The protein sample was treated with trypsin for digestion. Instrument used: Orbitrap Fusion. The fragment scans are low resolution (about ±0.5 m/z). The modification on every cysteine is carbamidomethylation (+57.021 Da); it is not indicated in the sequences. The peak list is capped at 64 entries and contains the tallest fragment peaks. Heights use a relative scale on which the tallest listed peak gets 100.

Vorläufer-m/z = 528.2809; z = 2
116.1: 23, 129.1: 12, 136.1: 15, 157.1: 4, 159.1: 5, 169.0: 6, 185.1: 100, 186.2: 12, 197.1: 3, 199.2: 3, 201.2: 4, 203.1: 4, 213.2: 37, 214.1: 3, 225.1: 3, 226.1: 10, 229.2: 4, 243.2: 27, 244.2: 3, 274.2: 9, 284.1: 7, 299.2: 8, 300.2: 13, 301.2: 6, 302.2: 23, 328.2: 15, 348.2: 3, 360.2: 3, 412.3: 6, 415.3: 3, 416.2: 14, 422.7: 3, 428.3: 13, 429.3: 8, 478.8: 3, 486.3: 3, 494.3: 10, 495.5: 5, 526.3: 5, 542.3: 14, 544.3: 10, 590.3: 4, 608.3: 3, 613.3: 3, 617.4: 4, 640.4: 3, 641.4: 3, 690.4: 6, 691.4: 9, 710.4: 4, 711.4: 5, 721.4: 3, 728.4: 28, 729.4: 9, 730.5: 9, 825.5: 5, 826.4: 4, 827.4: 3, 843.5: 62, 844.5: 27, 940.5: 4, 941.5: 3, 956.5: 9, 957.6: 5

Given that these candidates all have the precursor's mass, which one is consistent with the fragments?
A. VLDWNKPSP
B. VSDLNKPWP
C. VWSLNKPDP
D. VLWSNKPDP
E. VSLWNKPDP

A fits best.

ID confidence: secure, 99%
Assignments: 116.1: y1 +P, 203.1: y2 +S, 428.3: y4 +KP, 542.3: y5 +N, 728.4: y6 +W, 843.5: y7 +D, 956.5: y8 +L, 478.8: y8²⁺, 213.2: b2 +VL, 328.2: b3 +D, 940.5: b8, 710.4: y6-H2O, 711.4: y6-NH3, 185.1: a2, 486.3: a4, 300.2: y3 or a3, 159.1: W immonium, 729.4: y6+i, 844.5: y7+i, 941.5: b8+i, 957.6: y8+i